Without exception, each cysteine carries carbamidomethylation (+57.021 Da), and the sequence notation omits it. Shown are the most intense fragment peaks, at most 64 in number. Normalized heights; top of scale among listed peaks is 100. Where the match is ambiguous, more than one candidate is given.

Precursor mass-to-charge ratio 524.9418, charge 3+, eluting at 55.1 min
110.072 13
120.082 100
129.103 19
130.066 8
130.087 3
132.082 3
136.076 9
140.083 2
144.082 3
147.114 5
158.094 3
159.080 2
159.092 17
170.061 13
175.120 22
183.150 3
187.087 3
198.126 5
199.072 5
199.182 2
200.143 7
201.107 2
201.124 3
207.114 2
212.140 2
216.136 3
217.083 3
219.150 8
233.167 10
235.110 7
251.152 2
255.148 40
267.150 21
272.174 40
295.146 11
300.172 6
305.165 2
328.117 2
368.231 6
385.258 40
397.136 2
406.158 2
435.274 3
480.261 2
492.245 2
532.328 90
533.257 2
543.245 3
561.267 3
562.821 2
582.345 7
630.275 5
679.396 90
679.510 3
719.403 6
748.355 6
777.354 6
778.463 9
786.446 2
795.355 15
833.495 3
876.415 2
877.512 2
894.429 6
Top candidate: SKESESFVFFLPR
How sure: 0.95
Calculated monoisotopic mass: 1571.7984 Da
Mass error: +3.3 ppm
Share of listed intensity explained: 72%
Bonds covered: 7 of 12
From protein: Transmembrane protein 131-like (TMEM131L, A2VDJ0)
Location: 571-583
Species: Homo sapiens
Observed mass: 1571.804 Da
Residues the ladder does not order: S1-K2, E3-F7
Ion assignments:
110.072 13 ?
120.082 100 imm F
129.103 19 ?
130.066 8 ?
130.087 3 ?
132.082 3 ?
136.076 9 ?
140.083 2 ?
144.082 3 ?
147.114 5 ?
158.094 3 y1-NH3
159.080 2 ?
159.092 17 ?
170.061 13 ?
175.120 22 y1
183.150 3 ?
187.087 3 ?
198.126 5 b2-H2O
199.072 5 internal-ES-H2O
199.182 2 ?
200.143 7 ?
201.107 2 ?
201.124 3 ?
207.114 2 internal-SF-CO
212.140 2 ?
216.136 3 b2
217.083 3 internal-ES
219.150 8 ?
233.167 10 ?
235.110 7 internal-SF
251.152 2 ?
255.148 40 y2-NH3
267.150 21 internal-FF-CO
272.174 40 y2
295.146 11 internal-FF
300.172 6 ?
305.165 2 ?
328.117 2 ?
368.231 6 y3-NH3
385.258 40 y3
397.136 2 ?
406.158 2 ?
435.274 3 ?
480.261 2 ?
492.245 2 ?
532.328 90 y4
533.257 2 ?
543.245 3 b5-H2O
561.267 3 ?
562.821 2 ?
582.345 7 ?
630.275 5 b6-H2O
679.396 90 y5
679.510 3 ?
719.403 6 ?
748.355 6 ?
777.354 6 ?
778.463 9 y6
786.446 2 ?
795.355 15 b7
833.495 3 ?
876.415 2 b8-H2O
877.512 2 ?
894.429 6 b8

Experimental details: Sample origin: Homo sapiens. The protein sample was treated with trypsin for digestion. Fragmentation | HCD.